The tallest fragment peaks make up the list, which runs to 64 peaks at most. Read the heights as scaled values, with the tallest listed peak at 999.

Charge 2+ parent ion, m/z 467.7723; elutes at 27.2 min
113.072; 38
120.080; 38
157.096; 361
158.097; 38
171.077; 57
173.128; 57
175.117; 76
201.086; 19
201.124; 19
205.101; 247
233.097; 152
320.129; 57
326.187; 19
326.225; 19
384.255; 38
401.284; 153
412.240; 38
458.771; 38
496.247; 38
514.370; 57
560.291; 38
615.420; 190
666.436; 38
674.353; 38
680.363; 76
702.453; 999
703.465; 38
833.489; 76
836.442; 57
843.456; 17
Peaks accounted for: 175.117 y1 +R; 401.284 y3 +LL; 514.370 y4 +I; 615.420 y5 +T; 702.453 y6 +S; 833.489 y7 +M; 233.097 b2 +TM; 320.129 b3 +S; 384.255 y3-NH3; 205.101 a2; 458.771 precursor-H2O++
Suggested sequence: TMSTILLR
Assignment confidence: 99%
Other contenders: none in contention
Elemental formula: C40H75N11O12S | Error: -1.8 ppm | Intensity explained: 67% | Backbone bonds with an ion: 6 of 7 | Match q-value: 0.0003 | Protein match: Importin-5-like (LOC101510884, A0A1S2XR06) | Protein positions: 72-79 | Organism: Cicer arietinum | Order not fixed by the main ion series: none

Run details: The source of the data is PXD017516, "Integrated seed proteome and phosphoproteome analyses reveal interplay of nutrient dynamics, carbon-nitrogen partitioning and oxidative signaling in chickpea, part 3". organism=Cicer arietinum. The sample: material: seed; extract: TiO2 phosphopeptide enrichment. Protease for the digest: trypsin. MS instrument: TripleTOF 6600.